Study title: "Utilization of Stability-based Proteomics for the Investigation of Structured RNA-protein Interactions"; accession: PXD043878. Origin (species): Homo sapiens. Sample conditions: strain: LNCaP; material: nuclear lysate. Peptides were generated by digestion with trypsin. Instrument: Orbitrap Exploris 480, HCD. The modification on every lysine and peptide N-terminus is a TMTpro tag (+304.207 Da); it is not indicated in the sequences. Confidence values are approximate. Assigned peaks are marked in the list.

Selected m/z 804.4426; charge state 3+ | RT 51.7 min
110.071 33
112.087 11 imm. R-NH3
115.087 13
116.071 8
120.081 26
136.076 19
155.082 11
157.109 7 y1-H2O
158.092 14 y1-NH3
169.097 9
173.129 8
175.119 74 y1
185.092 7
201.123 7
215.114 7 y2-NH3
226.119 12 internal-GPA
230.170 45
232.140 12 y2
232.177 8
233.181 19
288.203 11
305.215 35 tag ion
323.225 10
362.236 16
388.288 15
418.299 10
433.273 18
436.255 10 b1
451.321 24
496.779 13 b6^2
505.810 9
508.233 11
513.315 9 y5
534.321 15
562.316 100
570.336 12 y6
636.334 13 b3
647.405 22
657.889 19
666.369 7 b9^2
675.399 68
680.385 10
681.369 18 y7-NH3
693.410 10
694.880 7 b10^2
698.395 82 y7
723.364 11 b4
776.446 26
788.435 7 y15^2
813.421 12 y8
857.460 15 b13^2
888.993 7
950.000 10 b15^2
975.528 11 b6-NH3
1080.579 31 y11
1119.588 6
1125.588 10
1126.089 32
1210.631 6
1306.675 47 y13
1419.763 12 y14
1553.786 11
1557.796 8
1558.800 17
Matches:
1. MAESLRIPEGPIDQGPAIGR - near certain, 99%
Chemical formula: C98[13C]7H176N28[15N]2O32S
Theoretical neutral mass: 2410.2963 Da
Intensity explained: 41%
Bonds covered: 14 of 19
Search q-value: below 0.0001
Protein match: Alpha-(1,6)-fucosyltransferase (FUT8, Q9BYC5)
Protein positions: 63-82
Protein's organism: Homo sapiens
Precursor neutral mass: 2410.306 Da
Stretches of unproven order: A2-E3, P8-E9, P11-I12, P16-I18